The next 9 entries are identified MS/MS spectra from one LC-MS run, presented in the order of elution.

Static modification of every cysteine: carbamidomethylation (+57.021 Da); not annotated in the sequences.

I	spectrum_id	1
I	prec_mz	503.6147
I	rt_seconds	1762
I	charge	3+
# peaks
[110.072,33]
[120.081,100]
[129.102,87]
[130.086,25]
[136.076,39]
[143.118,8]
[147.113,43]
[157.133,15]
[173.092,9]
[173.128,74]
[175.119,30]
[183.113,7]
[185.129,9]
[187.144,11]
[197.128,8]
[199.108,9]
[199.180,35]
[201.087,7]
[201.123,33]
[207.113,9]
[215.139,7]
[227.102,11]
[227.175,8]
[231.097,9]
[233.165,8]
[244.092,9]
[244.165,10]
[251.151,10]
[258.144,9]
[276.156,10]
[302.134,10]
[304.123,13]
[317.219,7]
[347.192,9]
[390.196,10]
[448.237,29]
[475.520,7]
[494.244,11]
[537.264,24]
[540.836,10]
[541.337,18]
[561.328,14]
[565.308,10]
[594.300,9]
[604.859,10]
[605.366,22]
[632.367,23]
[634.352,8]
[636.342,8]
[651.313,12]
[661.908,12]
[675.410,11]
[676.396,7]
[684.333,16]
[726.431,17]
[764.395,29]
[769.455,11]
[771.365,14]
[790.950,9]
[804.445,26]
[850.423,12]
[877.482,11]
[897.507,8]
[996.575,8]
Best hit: LILHDDGIAITAEK (prob. 99%)
Molecular formula: C67H113N17O22
Explained intensity: 33%
Backbone bonds with an ion: 8 of 13
Peak identities: 110.072 imm. H | 129.102 y1-H2O | 130.086 y1-NH3 | 147.113 y1 | 199.180 a2 | 227.175 b2 | 258.144 y2-H2O | 276.156 y2 | 302.134 int(TAE) | 347.192 y3 | 448.237 y4 | 561.328 y5 | 632.367 y6 | 764.395 b7 | 877.482 b8

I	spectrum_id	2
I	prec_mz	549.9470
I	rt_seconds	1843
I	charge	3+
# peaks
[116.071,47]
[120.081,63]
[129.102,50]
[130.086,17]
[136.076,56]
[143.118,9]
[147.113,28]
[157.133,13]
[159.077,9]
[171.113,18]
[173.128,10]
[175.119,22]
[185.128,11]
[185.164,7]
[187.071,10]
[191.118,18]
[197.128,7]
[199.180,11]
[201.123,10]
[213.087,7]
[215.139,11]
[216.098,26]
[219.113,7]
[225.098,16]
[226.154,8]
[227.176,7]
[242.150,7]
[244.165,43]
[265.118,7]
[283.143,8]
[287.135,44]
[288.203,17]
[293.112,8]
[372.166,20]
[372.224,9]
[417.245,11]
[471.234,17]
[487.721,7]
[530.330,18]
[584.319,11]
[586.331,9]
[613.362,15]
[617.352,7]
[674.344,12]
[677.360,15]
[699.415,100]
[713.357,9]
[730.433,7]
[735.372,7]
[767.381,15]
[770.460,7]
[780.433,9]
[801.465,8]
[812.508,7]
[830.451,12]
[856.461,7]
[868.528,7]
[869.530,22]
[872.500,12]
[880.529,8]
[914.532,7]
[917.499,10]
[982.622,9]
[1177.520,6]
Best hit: SHFVLEEQM[Oxidation]LEIR picked at isotope +1 (prob. 99%)
Molecular formula: C72H115N19O23S
Explained intensity: 22%
Backbone bonds with an ion: 10 of 12
Peak identities: 120.081 imm. F | 175.119 y1 | 225.098 b2 | 288.203 y2 | 372.166 b3 | 417.245 y3 | 471.234 b4 | 530.330 y4 | 584.319 b5 | 613.362 y5-CH4SO | 677.360 y5 | 713.357 b6

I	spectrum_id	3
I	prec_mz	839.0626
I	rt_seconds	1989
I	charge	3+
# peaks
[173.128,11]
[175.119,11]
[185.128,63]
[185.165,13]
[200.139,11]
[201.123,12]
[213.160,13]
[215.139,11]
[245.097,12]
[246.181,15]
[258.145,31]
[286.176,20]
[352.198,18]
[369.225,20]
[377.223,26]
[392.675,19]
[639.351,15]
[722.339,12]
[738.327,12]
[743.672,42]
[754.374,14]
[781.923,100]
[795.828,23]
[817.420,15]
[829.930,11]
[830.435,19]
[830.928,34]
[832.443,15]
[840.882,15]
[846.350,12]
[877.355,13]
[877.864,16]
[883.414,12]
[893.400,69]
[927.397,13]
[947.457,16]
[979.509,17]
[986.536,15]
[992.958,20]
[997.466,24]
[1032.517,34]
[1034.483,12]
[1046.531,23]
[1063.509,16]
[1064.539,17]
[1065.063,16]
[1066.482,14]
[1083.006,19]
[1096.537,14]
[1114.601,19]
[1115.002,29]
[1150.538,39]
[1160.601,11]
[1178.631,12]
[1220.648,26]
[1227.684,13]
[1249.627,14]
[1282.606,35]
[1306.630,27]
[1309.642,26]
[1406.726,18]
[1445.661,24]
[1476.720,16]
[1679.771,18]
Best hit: AITPM[Oxidation]GTFPHYGEVNEDYVMVK picked at isotope +1 (prob. 98%)
Molecular formula: C113H168N26O35S2
Explained intensity: 30%
Backbone bonds with an ion: 13 of 21
Peak identities: 185.128 b2 | 246.181 y2 | 286.176 b3 | 377.223 y3 | 639.351 y5 | 743.672 y19(3+) | 754.374 y6 | 992.958 y17(2+) | 997.466 y8 | 1034.483 y18-CH4SO(2+) | 1066.482 y18(2+) | 1083.006 y19-CH4SO(2+) | 1096.537 y9 | 1115.002 y19(2+) | 1282.606 y11 | 1445.661 y12 | 1679.771 y14

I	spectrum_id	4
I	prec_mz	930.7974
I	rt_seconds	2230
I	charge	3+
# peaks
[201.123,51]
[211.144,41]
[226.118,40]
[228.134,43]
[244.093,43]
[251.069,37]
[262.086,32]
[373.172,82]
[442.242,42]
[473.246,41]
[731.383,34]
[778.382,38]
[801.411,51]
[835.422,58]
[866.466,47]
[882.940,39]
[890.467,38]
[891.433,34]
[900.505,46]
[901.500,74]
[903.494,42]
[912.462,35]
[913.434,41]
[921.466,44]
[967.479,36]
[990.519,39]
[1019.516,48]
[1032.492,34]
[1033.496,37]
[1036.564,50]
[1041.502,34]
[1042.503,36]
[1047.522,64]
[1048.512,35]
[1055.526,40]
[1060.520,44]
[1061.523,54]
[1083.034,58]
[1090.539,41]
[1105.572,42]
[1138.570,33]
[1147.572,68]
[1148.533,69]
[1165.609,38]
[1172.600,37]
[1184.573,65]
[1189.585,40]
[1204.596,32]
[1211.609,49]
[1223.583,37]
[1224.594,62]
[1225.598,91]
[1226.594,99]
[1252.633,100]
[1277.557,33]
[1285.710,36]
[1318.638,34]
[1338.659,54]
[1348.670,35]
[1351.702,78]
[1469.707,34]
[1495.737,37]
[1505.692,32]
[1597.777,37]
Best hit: IGDPLEADTLYGPVHSEMAVDIYKR picked at isotope +1 (prob. 90%)
Molecular formula: C124H193N31O40S
Explained intensity: 22%
Backbone bonds with an ion: 10 of 24
Peak identities: 801.411 y14(2+) | 835.422 y22(3+) | 882.940 y15(2+) | 1047.522 y18(2+) | 1048.512 b20(2+) | 1083.034 y19(2+) | 1138.570 y20-H2O(2+) | 1147.572 y20(2+) | 1211.609 y10 | 1252.633 y22(2+) | 1338.659 y24(2+) | 1348.670 y11

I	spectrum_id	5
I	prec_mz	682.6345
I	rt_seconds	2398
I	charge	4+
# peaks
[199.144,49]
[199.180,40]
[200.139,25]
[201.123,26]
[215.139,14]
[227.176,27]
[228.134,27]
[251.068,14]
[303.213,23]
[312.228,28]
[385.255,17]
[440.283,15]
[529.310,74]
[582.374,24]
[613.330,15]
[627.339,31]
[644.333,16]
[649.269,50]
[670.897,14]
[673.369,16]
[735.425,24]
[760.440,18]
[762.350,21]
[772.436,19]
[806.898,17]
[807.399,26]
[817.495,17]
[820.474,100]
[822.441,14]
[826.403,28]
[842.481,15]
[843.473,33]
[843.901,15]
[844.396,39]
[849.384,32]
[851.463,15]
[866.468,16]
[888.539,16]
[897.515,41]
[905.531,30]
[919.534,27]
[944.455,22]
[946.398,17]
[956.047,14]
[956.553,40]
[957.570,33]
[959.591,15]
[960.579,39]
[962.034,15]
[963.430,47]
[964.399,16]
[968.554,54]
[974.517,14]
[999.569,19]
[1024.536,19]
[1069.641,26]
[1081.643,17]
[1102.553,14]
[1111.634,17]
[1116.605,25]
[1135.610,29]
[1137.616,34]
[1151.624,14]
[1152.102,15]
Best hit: VVLISGCSTGIGLETAVLLAKDPEKR picked at isotope +1 (prob. 99%)
Molecular formula: C119H208N32O38S
Explained intensity: 35%
Backbone bonds with an ion: 18 of 25
Peak identities: 199.144 b2 | 228.134 int(GIG) | 303.213 y2 | 312.228 b3 | 529.310 y4 | 644.333 y5 | 670.897 y12(2+) | 735.425 y13(2+) | 772.436 y6 | 820.474 y15(2+) | 843.473 y7 | 851.463 b25(3+) | 905.531 y17(2+) | 956.047 y18(2+) | 956.553 y8 | 974.517 b10 | 999.569 y19(2+) | 1069.641 y9 | 1151.624 y22(2+)

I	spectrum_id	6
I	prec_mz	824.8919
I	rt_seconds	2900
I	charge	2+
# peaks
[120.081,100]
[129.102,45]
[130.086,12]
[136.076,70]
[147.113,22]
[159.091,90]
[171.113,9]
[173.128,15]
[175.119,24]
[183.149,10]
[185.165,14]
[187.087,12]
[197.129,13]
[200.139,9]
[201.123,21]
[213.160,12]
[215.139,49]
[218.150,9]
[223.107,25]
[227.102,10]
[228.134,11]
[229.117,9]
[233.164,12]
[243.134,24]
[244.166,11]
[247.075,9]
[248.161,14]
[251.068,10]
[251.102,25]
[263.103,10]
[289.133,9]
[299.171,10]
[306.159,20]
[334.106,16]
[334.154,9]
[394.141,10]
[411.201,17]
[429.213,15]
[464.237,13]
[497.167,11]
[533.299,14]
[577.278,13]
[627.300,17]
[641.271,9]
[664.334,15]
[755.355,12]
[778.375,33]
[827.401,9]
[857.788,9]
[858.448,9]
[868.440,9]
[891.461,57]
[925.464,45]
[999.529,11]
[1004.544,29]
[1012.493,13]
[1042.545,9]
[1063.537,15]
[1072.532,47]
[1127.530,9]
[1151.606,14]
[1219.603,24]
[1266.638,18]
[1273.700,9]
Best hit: YSMDFILNMSDLAK picked at isotope +1 (prob. 99%)
Molecular formula: C73H114N16O23S2
Explained intensity: 43%
Backbone bonds with an ion: 10 of 13
Peak identities: 120.081 imm. F | 129.102 y1-H2O | 130.086 y1-NH3 | 136.076 imm. Y | 147.113 y1 | 200.139 y2-H2O | 201.123 y2-NH3 | 218.150 y2 | 223.107 a2 | 251.102 b2 | 334.106 int(SMD) | 394.141 int(MDF) | 497.167 b4 | 533.299 y5 | 664.334 y6 | 778.375 y7 | 891.461 y8 | 1004.544 y9 | 1151.606 y10 | 1266.638 y11

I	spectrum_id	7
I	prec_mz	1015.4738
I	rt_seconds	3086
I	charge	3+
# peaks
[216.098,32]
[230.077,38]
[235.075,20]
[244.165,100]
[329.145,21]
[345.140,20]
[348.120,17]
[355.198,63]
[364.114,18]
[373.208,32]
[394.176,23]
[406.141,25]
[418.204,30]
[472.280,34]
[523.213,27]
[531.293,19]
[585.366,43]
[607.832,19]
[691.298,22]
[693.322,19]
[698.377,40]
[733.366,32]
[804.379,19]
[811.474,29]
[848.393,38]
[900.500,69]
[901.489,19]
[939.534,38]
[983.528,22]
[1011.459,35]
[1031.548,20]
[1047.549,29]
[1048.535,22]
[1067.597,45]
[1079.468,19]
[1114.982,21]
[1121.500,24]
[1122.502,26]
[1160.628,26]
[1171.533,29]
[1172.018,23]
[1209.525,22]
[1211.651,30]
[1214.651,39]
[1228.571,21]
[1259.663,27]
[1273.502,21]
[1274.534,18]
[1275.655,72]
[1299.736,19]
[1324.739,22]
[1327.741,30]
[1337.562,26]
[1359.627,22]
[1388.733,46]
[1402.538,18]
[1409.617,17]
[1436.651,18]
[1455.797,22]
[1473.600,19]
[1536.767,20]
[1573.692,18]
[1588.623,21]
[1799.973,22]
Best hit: LRDALELQQFIQDSEDMYDW[Oxidation]LNER picked at isotope +1 (prob. 99%)
Molecular formula: C132H199N35O46S
Explained intensity: 25%
Backbone bonds with an ion: 13 of 23
Peak identities: 418.204 y3 | 531.293 y4 | 607.832 b10(2+) | 698.377 b6 | 733.366 y5 | 811.474 b7 | 848.393 y6 | 939.534 b8 | 1011.459 y7 | 1067.597 b9 | 1214.651 b10 | 1327.741 b11 | 1455.797 b12 | 1473.600 y11 | 1588.623 y12

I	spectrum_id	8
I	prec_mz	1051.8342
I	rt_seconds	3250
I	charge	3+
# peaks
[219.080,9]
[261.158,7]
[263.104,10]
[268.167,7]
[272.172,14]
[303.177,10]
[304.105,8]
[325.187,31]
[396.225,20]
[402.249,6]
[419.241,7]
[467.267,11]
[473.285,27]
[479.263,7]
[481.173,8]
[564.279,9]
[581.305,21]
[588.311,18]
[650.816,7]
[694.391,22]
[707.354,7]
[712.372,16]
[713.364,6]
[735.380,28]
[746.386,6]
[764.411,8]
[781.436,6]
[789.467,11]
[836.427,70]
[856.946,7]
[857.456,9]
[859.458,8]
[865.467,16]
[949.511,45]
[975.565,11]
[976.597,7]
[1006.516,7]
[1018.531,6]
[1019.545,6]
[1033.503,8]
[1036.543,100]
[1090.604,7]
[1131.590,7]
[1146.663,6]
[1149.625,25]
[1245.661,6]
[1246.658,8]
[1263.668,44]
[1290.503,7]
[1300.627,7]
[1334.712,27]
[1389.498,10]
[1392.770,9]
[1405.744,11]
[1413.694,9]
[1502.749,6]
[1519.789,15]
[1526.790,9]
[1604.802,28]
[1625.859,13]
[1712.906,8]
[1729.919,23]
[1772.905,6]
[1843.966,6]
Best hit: SM[Oxidation]FNFDDYADTVPINAANLSITFDAVQR picked at isotope +2 (prob. 95%)
Molecular formula: C139H207N35O47S
Explained intensity: 62%
Backbone bonds with an ion: 14 of 27
Peak identities: 263.104 int(FD) | 303.177 y2 | 325.187 int(PIN) | 396.225 int(PINA) | 402.249 y3 | 473.285 y4 | 581.305 int(PINAAN) | 588.311 y5 | 735.380 y6 | 836.427 y7 | 856.946 y16-NH3(2+) | 865.467 y16(2+) | 949.511 y8 | 1018.531 y9-H2O | 1036.543 y9 | 1149.625 y10 | 1245.661 y11-H2O | 1246.658 y11-H2O iso1 | 1263.668 y11 | 1334.712 y12 | 1405.744 y13 | 1502.749 y14-NH3 | 1519.789 y14 | 1712.906 y16-NH3 | 1729.919 y16

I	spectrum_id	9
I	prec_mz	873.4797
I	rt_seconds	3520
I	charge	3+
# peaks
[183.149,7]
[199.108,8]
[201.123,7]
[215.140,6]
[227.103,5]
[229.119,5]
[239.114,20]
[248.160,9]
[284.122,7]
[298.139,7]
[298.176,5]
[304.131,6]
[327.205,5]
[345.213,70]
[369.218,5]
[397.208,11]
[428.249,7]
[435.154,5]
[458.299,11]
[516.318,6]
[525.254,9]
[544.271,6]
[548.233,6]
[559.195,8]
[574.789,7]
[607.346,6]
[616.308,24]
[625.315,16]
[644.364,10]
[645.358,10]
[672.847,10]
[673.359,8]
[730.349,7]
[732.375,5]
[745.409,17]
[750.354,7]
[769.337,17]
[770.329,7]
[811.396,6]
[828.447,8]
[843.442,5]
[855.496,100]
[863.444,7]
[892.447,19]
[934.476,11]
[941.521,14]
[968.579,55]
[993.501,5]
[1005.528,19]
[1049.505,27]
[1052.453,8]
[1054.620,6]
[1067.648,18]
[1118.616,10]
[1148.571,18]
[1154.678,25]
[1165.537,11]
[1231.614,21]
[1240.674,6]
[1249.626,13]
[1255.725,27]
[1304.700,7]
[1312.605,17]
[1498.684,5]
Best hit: THPWLDLADVTLTSVLPIEIVER picked at isotope +1 (prob. 99%)
Molecular formula: C120H193N29O36
Explained intensity: 54%
Backbone bonds with an ion: 14 of 22
Peak identities: 201.123 int(VT) | 215.140 int(TL) | 229.119 int(LD) | 239.114 b2 | 428.249 y7(2+) | 516.318 y4 | 525.254 b9(2+) | 574.789 b10(2+) | 616.308 b11-H2O(2+) | 625.315 b11(2+) | 645.358 y5 | 672.847 b12-H2O(2+) | 732.375 b13(2+) | 750.354 b6 | 855.496 y7 | 863.444 b7 | 934.476 b8 | 968.579 y8 | 1049.505 b9 | 1067.648 y9 | 1148.571 b10 | 1154.678 y10 | 1231.614 b11-H2O | 1249.626 b11 | 1255.725 y11

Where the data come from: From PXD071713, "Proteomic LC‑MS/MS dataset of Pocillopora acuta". The origin of the sample is Pocillopora acuta. Sample details: material: whole larvae (pool of 10); time: stage 4 settler. Protease: trypsin. Acquired on Q Exactive HF with HCD.